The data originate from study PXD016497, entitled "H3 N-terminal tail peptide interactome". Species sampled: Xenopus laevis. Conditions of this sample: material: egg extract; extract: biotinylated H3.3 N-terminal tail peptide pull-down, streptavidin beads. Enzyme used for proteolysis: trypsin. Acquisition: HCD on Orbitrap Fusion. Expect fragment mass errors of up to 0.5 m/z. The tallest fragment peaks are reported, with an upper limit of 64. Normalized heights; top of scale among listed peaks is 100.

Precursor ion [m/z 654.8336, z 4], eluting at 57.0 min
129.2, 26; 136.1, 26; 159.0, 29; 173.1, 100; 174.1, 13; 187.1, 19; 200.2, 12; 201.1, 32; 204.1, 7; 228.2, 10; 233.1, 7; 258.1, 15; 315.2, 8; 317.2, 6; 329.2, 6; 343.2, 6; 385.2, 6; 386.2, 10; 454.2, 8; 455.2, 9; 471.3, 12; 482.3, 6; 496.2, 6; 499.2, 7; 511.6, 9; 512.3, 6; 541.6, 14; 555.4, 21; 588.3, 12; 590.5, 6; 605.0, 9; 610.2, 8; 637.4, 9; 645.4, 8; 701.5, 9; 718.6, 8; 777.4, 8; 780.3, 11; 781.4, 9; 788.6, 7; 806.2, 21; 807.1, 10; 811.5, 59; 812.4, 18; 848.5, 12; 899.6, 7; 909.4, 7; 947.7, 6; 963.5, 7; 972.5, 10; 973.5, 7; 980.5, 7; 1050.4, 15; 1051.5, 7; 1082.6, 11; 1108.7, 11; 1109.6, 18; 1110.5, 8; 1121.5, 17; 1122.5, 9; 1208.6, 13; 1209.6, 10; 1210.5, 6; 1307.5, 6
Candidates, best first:
1. TVSLGASAKDELHVVEAEGINYEGK - 0.99
Modified residues: none
Formula: C113H182N30O41
Matched intensity: 51%
Bond coverage: 13 of 24
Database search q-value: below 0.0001
Matched peaks: 129.2 y_1-18 | 136.1 imm. Y | 173.1 a_2 | 187.1 y_2-17 | 201.1 b_2 | 204.1 y_2 | 315.2 y_3-18 | 455.2 y_8^2+ | 496.2 y_4 | 555.4 y_10^2+ | 588.3 a_7 | 605.0 y_11^2+ | 610.2 y_5 | 645.4 y_12-18^2+ | 777.4 y_22^3+ | 780.3 y_7 | 806.2 y_23^3+ | 909.4 y_8 | 947.7 b_19^2+ | 963.5 y_9-17 | 980.5 y_9 | 1108.7 y_21^2+ | 1109.6 y_10 | 1110.5 y_10 isotope | 1208.6 y_11 | 1209.6 y_11 isotope | 1307.5 y_12